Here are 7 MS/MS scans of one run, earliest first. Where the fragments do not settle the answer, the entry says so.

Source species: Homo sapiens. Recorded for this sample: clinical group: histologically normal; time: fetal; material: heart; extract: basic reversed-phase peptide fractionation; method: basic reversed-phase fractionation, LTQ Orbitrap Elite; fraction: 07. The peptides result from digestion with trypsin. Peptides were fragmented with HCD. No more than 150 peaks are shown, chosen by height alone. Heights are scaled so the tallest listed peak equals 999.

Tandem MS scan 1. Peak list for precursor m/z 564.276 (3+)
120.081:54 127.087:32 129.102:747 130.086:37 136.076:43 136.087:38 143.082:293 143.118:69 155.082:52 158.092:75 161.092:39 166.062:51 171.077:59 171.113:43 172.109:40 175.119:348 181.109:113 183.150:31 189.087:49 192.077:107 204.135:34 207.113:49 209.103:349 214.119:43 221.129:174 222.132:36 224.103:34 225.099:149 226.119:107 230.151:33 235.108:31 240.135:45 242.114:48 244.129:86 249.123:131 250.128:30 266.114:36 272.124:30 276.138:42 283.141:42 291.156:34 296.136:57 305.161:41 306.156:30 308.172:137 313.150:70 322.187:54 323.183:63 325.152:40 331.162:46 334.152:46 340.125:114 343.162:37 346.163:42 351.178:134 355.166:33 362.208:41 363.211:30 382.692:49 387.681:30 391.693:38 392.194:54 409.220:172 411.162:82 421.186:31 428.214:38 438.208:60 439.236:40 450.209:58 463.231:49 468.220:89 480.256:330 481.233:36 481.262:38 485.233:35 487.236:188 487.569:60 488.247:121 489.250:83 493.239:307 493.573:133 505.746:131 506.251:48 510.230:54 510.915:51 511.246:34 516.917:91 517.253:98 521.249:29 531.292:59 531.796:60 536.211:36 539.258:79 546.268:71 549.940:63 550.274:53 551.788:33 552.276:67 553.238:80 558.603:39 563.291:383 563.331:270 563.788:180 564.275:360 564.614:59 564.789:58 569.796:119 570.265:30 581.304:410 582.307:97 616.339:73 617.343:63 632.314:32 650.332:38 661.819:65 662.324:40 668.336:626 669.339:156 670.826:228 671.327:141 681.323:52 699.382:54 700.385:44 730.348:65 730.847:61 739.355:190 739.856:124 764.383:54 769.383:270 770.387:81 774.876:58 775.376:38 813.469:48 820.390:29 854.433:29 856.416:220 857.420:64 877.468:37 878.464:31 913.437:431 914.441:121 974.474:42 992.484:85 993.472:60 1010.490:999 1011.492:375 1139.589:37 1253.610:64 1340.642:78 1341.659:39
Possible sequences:
* (carb)-VAHSDKPGSTSTASFR	very high
Intensity explained: 65%
Organism: Homo sapiens
Residues the ladder does not order: none
Matched peaks: 175.119 y1; 322.187 y2; 409.220 y3; 480.256 y4; 581.304 y5; 291.156 y5(2+); 668.336 y6; 769.383 y7; 856.416 y8; 913.437 y9; 1010.490 y10; 505.746 y10(2+); 569.796 y11(2+); 1253.610 y12; 1340.642 y13; 670.826 y13(2+); 739.355 y14(2+); 493.239 y14(3+); 774.876 y15(2+); 516.917 y15(3+); 143.082 b1; 214.119 b2; 351.178 b3; 438.208 b4; 553.238 b5; 158.092 y1-17; 305.161 y2-17; 392.194 y3-17; 463.231 y4-17; 650.332 y6-18; 992.484 y10-18; 993.472 y10-17; 661.819 y13-18(2+); 730.348 y14-18(2+); 323.183 a3; 558.603 prec-17(3+); 564.275 prec(3+); 127.087 internal PG-28; 155.082 internal PG; 161.092 internal ST-28; 171.077 internal ST-18; 181.109 internal AH-28; 189.087 internal ST; 207.113 internal SF-28; 209.103 internal AH; 224.103 internal PGS-18; 225.099 internal HS; 235.108 internal SF; 242.114 internal PGS; 244.129 internal DK; 296.136 internal AHS; 313.150 internal SDK-18; 331.162 internal SDK; 340.125 internal HSD; 343.162 internal PGST; 411.162 internal AHSD; 428.214 internal SDKP; 468.220 internal HSDK; 120.081 imm(F); 481.262 y4 M+1; 493.573 y14(3+) M+1; 506.251 y10(2+) M+1; 517.253 y15(3+) M+1; 564.614 prec(3+) M+1; 582.307 y5 M+1; 662.324 y13-18(2+) M+1; 669.339 y6 M+1; 671.327 y13(2+) M+1; 730.847 y14-18(2+) M+1; 739.856 y14(2+) M+1; 770.387 y7 M+1; 775.376 y15(2+) M+1; 857.420 y8 M+1; 914.441 y9 M+1; 1011.492 y10 M+1

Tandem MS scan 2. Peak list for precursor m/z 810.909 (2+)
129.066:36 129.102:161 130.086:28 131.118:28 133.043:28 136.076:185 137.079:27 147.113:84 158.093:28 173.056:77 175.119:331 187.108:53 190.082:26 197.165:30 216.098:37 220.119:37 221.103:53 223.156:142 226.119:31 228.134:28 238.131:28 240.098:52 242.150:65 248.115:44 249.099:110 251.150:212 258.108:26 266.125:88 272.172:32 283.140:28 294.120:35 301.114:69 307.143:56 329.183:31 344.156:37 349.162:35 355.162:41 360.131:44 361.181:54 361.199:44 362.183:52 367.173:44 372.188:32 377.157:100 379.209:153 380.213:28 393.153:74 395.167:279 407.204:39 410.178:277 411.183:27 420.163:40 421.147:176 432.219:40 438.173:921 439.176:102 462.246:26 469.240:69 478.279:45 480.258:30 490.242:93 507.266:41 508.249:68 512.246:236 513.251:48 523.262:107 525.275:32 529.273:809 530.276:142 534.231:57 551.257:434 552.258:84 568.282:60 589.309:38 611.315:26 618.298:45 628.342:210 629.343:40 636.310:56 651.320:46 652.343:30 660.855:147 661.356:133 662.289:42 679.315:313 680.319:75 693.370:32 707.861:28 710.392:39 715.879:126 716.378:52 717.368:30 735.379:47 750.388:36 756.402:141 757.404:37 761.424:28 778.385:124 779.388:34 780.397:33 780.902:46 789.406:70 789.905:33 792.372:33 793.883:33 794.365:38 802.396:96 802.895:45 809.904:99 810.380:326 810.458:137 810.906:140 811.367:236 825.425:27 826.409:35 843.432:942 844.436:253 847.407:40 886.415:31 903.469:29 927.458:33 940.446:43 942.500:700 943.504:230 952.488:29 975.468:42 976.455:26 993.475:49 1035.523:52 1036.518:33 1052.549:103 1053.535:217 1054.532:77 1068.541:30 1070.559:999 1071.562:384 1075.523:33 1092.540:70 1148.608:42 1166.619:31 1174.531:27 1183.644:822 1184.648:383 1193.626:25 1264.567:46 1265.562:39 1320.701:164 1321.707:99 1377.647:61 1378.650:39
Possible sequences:
* (carb)-EQHLQVSQVPAGER	very high
Intensity explained: 76%
Organism: Homo sapiens
Residues the ladder does not order: G12-E13
Matched peaks: 175.119 y1; 361.181 y3; 432.219 y4; 529.273 y5; 628.342 y6; 756.402 y7; 843.432 y8; 942.500 y9; 1070.559 y10; 1183.644 y11; 1320.701 y12; 660.855 y12(2+); 173.056 b1; 301.114 b2; 438.173 b3; 551.257 b4; 679.315 b5; 778.385 b6; 993.475 b8; 1092.540 b9; 158.093 y1-17; 344.156 y3-17; 512.246 y5-17; 611.315 y6-17; 825.425 y8-18; 826.409 y8-17; 1052.549 y10-18; 1053.535 y10-17; 1166.619 y11-17; 652.343 y12-17(2+); 715.879 y13-18(2+); 420.163 b3-18; 421.147 b3-17; 534.231 b4-17; 662.289 b5-17; 847.407 b7-18; 975.468 b8-18; 976.455 b8-17; 1075.523 b9-17; 410.178 a3; 523.262 a4; 651.320 a5; 750.388 a6; 802.396 prec-17(2+); 810.906 prec(2+); 129.066 internal AG; 187.108 internal VS; 216.098 internal SQ; 223.156 internal HL-28; 226.119 internal PAG; 228.134 internal QV; 238.131 internal QH-28; 240.098 internal AGE-18; 242.150 internal LQ; 251.150 internal HL; 258.108 internal AGE; 266.125 internal QH; 355.162 internal PAGE; 379.209 internal QHL; 478.279 internal HLQV; 507.266 internal QHLQ; 380.213 internal QHL M+1; 411.183 a3 M+1; 439.176 b3 M+1; 513.251 y5-17 M+1; 530.276 y5 M+1; 552.258 b4 M+1; 629.343 y6 M+1; 661.356 y12(2+) M+1; 680.319 b5 M+1; 716.378 y13-18(2+) M+1; 757.404 y7 M+1; 779.388 b6 M+1; 780.397 b6 M+2; 802.895 prec-17(2+) M+1; 844.436 y8 M+1; 943.504 y9 M+1; 1054.532 y10-17 M+1; 1071.562 y10 M+1; 1184.648 y11 M+1; 1321.707 y12 M+1

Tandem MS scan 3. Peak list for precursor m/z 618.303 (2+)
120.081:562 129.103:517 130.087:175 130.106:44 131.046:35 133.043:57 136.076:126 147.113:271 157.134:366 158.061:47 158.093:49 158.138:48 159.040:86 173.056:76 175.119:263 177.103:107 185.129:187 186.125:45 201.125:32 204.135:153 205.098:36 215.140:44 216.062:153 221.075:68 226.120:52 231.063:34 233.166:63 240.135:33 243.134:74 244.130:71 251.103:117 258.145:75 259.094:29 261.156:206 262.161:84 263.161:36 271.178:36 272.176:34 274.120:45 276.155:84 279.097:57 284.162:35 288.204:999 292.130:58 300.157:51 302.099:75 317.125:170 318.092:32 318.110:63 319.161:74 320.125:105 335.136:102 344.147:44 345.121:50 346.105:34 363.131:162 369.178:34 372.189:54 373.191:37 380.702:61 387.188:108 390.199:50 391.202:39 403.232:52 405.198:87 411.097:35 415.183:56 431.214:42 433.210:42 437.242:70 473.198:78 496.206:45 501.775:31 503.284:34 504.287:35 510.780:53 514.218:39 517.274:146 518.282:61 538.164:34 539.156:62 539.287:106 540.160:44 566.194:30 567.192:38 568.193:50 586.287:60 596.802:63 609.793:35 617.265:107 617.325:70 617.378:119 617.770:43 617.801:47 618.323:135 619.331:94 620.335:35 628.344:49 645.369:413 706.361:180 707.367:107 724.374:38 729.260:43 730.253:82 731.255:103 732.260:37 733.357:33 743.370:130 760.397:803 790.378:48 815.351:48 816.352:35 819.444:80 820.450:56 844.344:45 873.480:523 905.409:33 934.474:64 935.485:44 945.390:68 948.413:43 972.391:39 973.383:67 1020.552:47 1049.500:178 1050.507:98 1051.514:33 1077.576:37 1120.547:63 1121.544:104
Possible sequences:
* (carb)-DGFIDKNDLR	very high
Intensity explained: 43%
Organism: Homo sapiens
Residues the ladder does not order: none
Matched peaks: 175.119 y1; 288.204 y2; 403.232 y3; 517.274 y4; 645.369 y5; 760.397 y6; 380.702 y6(2+); 873.480 y7; 437.242 y7(2+); 1020.552 y8; 510.780 y8(2+); 1077.576 y9; 539.287 y9(2+); 159.040 b1; 216.062 b2; 363.131 b3; 948.413 b8; 158.093 y1-17; 271.178 y2-17; 628.344 y5-17; 743.370 y6-17; 372.189 y6-17(2+); 501.775 y8-18(2+); 345.121 b3-18; 131.046 a1; 335.136 a3; 609.793 prec-17(2+); 177.103 internal GF-28; 205.098 internal GF; 244.130 internal DK; 433.210 internal GFID; 473.198 internal DKND; 504.287 internal FIDK; 120.081 imm(F); 518.282 y4 M+1

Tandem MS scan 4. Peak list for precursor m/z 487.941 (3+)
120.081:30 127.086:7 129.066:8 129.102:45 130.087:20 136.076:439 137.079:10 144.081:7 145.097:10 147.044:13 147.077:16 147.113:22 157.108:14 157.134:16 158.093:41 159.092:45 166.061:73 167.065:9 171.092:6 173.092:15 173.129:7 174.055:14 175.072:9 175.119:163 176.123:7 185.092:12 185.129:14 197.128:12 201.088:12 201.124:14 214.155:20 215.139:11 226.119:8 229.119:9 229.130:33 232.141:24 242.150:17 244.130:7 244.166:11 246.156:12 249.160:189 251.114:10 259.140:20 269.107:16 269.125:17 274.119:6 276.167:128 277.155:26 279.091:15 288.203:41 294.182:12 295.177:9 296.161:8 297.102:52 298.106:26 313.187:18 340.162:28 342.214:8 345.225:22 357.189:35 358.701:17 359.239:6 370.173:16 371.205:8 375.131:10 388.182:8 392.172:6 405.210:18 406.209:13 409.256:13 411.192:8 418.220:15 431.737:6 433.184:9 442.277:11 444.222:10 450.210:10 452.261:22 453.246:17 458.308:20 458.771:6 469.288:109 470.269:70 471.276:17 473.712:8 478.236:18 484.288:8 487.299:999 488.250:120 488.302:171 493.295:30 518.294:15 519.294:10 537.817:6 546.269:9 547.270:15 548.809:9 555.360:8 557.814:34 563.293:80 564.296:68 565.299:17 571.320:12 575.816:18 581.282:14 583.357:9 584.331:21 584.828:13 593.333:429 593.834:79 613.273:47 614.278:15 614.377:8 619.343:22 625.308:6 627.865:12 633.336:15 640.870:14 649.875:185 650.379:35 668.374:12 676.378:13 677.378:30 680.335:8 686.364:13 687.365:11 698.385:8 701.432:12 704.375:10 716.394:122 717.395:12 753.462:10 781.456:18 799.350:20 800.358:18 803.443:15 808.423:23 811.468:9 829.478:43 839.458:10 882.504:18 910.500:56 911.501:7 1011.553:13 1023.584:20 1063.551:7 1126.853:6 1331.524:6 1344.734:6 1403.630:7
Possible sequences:
* YLAERIPTLQ(deam)TR	very high
Intensity explained: 43%
Organism: Homo sapiens
Residues the ladder does not order: none
Matched peaks: 175.119 y1; 276.167 y2; 405.210 y3; 518.294 y4; 619.343 y5; 716.394 y6; 358.701 y6(2+); 829.478 y7; 493.295 y8(2+); 557.814 y9(2+); 593.333 y10(2+); 649.875 y11(2+); 277.155 b2; 633.336 b5; 157.108 y1-18; 158.093 y1-17; 388.182 y3-17; 698.385 y6-18; 811.468 y7-18; 484.288 y8-18(2+); 548.809 y9-18(2+); 584.331 y10-18(2+); 640.870 y11-18(2+); 249.160 a2; 157.134 internal LA-28; 173.092 internal AE-28; 185.129 internal LA; 197.128 internal TL-18; 201.088 internal AE; 215.139 internal TL; 357.189 internal AER; 470.269 internal LAER; 136.076 imm(Y); 137.079 imm(Y) M+1; 176.123 y1 M+1; 471.276 internal LAER M+1; 519.294 y4 M+1; 584.828 y10-18(2+) M+1; 593.834 y10(2+) M+1; 650.379 y11(2+) M+1; 717.395 y6 M+1

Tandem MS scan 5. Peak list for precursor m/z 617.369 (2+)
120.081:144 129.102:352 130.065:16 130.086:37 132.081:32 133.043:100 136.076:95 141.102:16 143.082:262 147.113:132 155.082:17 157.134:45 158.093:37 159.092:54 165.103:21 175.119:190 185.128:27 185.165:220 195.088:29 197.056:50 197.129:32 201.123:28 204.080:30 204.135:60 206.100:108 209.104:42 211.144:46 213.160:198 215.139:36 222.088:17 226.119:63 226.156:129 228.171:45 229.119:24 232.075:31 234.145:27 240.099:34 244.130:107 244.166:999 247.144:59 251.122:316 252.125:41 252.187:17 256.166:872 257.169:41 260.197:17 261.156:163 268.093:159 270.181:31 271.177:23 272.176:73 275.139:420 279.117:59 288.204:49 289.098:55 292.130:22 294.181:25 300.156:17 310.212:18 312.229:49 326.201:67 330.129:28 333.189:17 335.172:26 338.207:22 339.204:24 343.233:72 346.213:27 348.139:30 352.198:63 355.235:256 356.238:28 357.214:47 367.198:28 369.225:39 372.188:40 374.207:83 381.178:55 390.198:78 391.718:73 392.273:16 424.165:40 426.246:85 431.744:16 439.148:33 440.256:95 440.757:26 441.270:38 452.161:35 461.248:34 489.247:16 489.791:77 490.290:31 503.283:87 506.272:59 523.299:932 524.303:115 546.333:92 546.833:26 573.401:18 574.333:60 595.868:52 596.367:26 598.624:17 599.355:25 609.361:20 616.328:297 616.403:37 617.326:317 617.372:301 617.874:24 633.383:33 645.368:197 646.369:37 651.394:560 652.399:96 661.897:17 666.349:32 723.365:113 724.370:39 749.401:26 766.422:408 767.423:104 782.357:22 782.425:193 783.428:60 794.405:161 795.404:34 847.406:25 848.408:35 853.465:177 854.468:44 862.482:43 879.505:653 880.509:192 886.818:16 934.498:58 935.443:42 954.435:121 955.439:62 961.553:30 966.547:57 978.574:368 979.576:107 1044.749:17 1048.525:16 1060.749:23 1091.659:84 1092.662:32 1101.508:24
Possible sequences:
* (carb)-VLVLDKPGPPR	very high
Intensity explained: 49%
Organism: Homo sapiens
Residues the ladder does not order: none
Matched peaks: 175.119 y1; 369.225 y3; 426.246 y4; 523.299 y5; 651.394 y6; 326.201 y6(2+); 766.422 y7; 879.505 y8; 440.256 y8(2+); 978.574 y9; 489.791 y9(2+); 1091.659 y10; 546.333 y10(2+); 143.082 b1; 256.166 b2; 355.235 b3; 158.093 y1-17; 352.198 y3-17; 506.272 y5-17; 749.401 y7-17; 862.482 y8-17; 431.744 y8-17(2+); 961.553 y9-17; 228.171 a2; 617.372 prec(2+); 155.082 internal PG; 185.165 internal LV-28; 201.123 internal LD-28; 213.160 internal LV; 226.156 internal KP; 229.119 internal LD; 244.130 internal DK; 357.214 internal LDK; 441.270 internal LVLD; 257.169 b2 M+1; 356.238 b3 M+1; 440.757 y8(2+) M+1; 490.290 y9(2+) M+1; 524.303 y5 M+1; 546.833 y10(2+) M+1; 617.874 prec(2+) M+1; 652.399 y6 M+1; 767.423 y7 M+1; 880.509 y8 M+1; 979.576 y9 M+1; 1092.662 y10 M+1

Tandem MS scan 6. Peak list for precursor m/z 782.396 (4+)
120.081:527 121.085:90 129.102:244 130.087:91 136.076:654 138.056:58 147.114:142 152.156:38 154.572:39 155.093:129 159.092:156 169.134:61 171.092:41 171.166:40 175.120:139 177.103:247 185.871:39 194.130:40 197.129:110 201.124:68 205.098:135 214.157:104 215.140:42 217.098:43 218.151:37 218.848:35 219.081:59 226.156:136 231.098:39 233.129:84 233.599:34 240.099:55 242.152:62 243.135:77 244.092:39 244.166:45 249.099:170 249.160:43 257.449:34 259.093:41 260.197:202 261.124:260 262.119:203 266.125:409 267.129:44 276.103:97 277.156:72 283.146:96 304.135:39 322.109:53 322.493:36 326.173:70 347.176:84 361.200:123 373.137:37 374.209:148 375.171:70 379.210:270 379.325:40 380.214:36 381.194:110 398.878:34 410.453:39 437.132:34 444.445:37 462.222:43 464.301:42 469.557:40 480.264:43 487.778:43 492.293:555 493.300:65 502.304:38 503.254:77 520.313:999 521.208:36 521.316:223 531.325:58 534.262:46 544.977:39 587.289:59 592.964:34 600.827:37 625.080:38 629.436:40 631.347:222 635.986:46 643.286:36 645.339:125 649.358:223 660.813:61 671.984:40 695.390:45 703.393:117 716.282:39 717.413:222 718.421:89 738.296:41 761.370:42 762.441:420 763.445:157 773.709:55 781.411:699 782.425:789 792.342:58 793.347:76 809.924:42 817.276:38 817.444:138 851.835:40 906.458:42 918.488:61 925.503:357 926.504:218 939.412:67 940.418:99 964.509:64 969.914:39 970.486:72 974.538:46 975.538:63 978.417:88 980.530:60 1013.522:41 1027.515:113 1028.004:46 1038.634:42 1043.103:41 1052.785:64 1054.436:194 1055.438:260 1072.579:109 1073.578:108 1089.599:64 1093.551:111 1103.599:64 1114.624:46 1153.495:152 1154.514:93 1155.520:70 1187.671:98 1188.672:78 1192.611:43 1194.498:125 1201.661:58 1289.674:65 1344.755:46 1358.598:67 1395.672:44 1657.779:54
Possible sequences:
* HQILPKEQWTKYEEENFYLEPYLK isolated at M+1	high
Intensity explained: 52%
Organism: Homo sapiens
Residues the ladder does not order: H1-Q2, P5-Q8, W9-T10, Y12-E15, P21-Y22
Matched peaks: 147.114 y1; 260.197 y2; 520.313 y4; 649.358 y5; 762.441 y6; 925.503 y7; 1072.579 y8; 266.125 b2; 379.210 b3; 492.293 b4; 974.538 b8; 487.778 b8(2+); 631.347 b10(2+); 695.390 b11(2+); 970.486 b15(2+); 1027.515 b16(2+); 129.102 y1-18; 130.087 y1-17; 502.304 y4-18; 249.099 b2-17; 361.200 b3-18; 464.301 a4; 214.157 internal QI-28; 215.140 internal LE-28; 226.156 internal PK; 231.098 internal EE-28; 233.129 internal PY-28; 242.152 internal QI; 243.135 internal LE; 244.092 internal EN; 249.160 internal YL-28; 259.093 internal EE; 261.124 internal PY; 262.119 internal NF; 277.156 internal YL; 373.137 internal EEN; 374.209 internal PYL; 503.254 internal YLEP; 120.081 imm(F); 136.076 imm(Y); 159.092 imm(W); 121.085 imm(F) M+1; 267.129 b2 M+1; 380.214 b3 M+1; 493.300 b4 M+1; 521.316 y4 M+1; 763.445 y6 M+1; 926.504 y7 M+1; 975.538 b8 M+1; 1073.578 y8 M+1

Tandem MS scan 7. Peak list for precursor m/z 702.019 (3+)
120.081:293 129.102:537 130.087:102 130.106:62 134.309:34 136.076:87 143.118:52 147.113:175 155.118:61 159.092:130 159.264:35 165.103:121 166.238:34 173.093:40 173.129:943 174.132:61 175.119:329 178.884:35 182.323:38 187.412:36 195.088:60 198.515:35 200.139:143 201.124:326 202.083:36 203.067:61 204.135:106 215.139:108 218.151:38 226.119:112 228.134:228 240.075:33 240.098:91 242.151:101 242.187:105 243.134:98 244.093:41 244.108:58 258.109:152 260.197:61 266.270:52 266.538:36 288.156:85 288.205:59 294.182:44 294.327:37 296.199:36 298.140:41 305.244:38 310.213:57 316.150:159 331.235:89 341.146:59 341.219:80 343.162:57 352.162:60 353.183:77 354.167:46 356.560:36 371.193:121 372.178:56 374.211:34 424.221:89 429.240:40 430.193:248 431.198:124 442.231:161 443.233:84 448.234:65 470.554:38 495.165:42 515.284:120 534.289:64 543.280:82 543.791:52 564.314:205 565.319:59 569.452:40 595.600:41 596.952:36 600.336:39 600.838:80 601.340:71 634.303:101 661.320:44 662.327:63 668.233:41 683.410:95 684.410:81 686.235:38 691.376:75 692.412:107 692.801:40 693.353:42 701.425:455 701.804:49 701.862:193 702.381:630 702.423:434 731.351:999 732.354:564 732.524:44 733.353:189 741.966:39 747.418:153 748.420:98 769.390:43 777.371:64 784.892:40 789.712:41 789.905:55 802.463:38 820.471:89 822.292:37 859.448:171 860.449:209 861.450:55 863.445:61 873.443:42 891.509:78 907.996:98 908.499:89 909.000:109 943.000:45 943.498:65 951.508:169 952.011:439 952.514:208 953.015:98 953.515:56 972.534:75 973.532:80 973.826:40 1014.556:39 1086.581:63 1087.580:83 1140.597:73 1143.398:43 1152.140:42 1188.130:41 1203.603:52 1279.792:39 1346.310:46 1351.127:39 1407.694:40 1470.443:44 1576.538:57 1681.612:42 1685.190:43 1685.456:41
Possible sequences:
* MAC(cam)GLVASN(deam)LNLKPGEC(cam)LR	moderate
* MAC(cam)GLVASNLNLKPGEC(cam)LR isolated at M+1	very low
Deamidation and a 13C precursor both add about 1 Da.
Organism: Homo sapiens
Matched peaks (top candidate): 175.119 y1; 288.205 y2; 448.234 y3; 634.303 y5; 731.351 y6; 859.448 y7; 972.534 y8; 1086.581 y9; 543.791 y9(2+); 600.336 y10(2+); 732.354 y6 M+1; 733.353 y6 M+2; 973.532 y8 M+1; 1087.580 y9 M+1